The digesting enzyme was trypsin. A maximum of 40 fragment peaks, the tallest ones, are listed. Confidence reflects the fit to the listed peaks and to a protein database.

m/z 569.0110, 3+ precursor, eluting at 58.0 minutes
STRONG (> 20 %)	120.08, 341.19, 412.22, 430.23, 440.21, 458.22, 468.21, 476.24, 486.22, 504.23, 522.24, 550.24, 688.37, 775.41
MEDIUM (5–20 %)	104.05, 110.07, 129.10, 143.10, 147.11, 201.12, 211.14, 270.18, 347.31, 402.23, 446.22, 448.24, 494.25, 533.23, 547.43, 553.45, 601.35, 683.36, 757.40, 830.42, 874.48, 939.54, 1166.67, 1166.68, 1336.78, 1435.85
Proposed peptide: VGIVGIGGIGHMGILLAK, probability 90%
Modified residues: none; Calculated mass: 1704.0120 Da; Precursor mass error: -0.5 ppm; Share of listed intensity explained: 10%; Cleavages seen: 5 of 17; Measured neutral mass: 1704.011 Da; Order not shown by the fragments: V1-I3, G5-I6, G7-I9, G10-A17
Peak labels:
- immonium M, 104.05
- immonium H, 110.07
- a2, 129.10
- y1, 147.11
- y2-NH3, 201.12
- b3, 270.18
- y9, 939.54
- y12, 1166.67
- y14, 1336.78
- y15, 1435.85